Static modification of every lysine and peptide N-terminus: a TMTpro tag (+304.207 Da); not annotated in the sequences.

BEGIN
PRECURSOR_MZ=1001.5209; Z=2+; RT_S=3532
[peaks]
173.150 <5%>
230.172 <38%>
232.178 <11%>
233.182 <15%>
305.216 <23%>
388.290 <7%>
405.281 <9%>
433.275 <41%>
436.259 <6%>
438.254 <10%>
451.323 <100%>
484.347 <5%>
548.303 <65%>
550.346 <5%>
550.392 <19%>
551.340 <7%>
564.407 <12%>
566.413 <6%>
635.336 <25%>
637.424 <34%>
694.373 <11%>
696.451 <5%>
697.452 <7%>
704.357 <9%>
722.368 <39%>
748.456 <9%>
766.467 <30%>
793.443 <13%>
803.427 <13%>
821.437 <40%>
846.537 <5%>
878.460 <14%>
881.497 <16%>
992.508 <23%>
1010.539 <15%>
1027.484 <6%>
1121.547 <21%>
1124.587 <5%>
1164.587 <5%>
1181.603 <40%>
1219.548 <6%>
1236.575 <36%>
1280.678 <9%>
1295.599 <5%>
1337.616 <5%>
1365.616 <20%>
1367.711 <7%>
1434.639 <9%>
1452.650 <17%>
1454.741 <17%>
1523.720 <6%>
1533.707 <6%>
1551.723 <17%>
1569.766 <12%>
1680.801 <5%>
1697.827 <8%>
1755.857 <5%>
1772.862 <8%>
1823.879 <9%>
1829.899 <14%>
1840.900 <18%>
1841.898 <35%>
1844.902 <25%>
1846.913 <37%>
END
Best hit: QDSSVGNEDESVK
Confidence in the match: very strong, 99%
Mods: only the fixed ones; Molecular formula: C70[13C]14H138N18[15N]4O33; Calculated monoisotopic mass: 2001.0148 Da; Matched intensity: 71%; Bond coverage: 12 of 12; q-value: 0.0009; From protein: Gem-associated protein 5 (Gemin5, Q8BX17); Species: Mus musculus; Observed mass: 2001.027 Da; Stretches of unproven order: none
Fragment ions: 305.216 [intact tag], 405.281 [a1], 433.275 [b1], 451.323 [y1], 548.303 [b2], 550.392 [y2], 635.336 [b3], 637.424 [y3], 694.373 [a4], 704.357 [b4-H2O], 722.368 [b4], 748.456 [y4-H2O], 766.467 [y4], 793.443 [a5], 803.427 [b5-H2O], 821.437 [b5], 878.460 [b6], 881.497 [y5], 992.508 [b7], 1010.539 [y6], 1121.547 [b8], 1124.587 [y7], 1164.587 [y8-NH3], 1181.603 [y8], 1219.548 [b9-NH3], 1236.575 [b9], 1280.678 [y9], 1337.616 [a10], 1365.616 [b10], 1367.711 [y10], 1434.639 [b11-H2O], 1452.650 [b11], 1454.741 [y11], 1523.720 [a12], 1533.707 [b12-H2O], 1551.723 [b12], 1569.766 [y12]

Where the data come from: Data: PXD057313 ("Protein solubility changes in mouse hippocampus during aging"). Sample organism: Mus musculus. The sample: run type: fraction series; material: hippocampus; fraction: 14. The digesting enzyme was trypsin. Mass spectrometer Orbitrap Exploris 480, fragmentation HCD.